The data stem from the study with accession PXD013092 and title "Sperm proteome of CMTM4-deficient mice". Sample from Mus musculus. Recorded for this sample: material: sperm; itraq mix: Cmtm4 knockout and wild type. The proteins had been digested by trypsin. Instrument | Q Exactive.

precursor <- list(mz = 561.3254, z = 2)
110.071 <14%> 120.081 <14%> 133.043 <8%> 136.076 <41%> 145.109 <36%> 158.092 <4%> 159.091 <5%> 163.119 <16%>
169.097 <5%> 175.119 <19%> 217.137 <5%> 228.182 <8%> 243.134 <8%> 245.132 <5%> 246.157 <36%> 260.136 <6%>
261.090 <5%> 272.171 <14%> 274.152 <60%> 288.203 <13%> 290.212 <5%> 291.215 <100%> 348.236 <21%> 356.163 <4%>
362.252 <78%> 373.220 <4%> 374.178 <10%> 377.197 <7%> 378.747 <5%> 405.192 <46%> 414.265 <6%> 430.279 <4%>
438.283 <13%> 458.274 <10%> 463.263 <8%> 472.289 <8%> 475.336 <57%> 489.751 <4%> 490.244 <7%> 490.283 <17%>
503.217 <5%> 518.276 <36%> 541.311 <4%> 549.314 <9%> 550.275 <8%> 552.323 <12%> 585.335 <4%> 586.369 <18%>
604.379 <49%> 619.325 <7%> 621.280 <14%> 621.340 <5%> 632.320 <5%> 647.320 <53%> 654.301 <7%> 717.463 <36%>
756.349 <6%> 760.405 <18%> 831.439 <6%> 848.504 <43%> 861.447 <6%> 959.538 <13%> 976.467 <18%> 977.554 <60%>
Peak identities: 291.215 -> y1, 362.252 -> y2, 475.336 -> y3, 604.379 -> y4, 717.463 -> y5, 848.504 -> y6, 274.152 -> b1, 405.192 -> b2, 518.276 -> b3, 647.320 -> b4, 760.405 -> b5, 831.439 -> b6, 586.369 -> y4-H2O, 246.157 -> a1, 377.197 -> a2, 490.283 -> a3, 619.325 -> a4, 552.323 -> prec-H2O²⁺, 217.137 -> internal ML-CO, 243.134 -> internal LE, 245.132 -> internal ML, 145.109 -> tag ion
Assignment: (+144.10)-EMLELAK(+144.10)
Estimated confidence: near certain
Mods: an iTRAQ 4-plex tag on the N-terminus and an iTRAQ 4-plex tag on K7; Elemental formula: C44[13C]6H88N10[15N]2O14S; Theoretical neutral mass: 1120.6406 Da; Error: -3.8 ppm; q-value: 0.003; Species: Mus musculus; Neutral mass: 1120.636 Da